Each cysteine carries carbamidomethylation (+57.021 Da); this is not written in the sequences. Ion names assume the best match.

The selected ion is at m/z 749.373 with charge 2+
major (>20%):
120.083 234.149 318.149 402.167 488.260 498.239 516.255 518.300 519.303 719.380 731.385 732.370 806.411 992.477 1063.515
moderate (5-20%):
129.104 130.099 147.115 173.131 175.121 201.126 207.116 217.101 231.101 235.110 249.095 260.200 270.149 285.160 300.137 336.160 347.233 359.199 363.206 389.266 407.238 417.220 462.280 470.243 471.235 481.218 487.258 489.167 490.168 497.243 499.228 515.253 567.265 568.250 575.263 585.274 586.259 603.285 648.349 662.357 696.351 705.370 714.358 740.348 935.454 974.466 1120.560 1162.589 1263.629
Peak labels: 175.121 is y1, 662.357 is y6, 719.380 is y7, 806.411 is y8, 935.454 is y9, 992.477 is y10, 1063.515 is y11, 1162.589 is y12, 1263.629 is y13, 235.110 is b2, 336.160 is b3, 487.258 is y4-NH3, 974.466 is y10-H2O, 217.101 is b2-H2O, 318.149 is b3-H2O, 417.220 is b4-H2O, 488.260 is b5-H2O, 207.116 is a2, 173.131 is internal TV-CO, 201.126 is internal TV, 359.199 is internal STVA, 120.083 is F immonium
First choice: FSTVAGESGSADTLR (0.99)
Modifications: none
Calculated monoisotopic mass: 1496.7107 Da
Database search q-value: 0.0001
Order not fixed by the main ion series: F1-S2, S10-L14

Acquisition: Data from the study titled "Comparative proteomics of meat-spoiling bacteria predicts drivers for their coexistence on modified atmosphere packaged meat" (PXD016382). The sample: material: bacterial cells; medium: meat simulation medium; time: exponential growth phase. Proteolysis: trypsin. MS instrument: Q Exactive HF-X | fragmentation: HCD.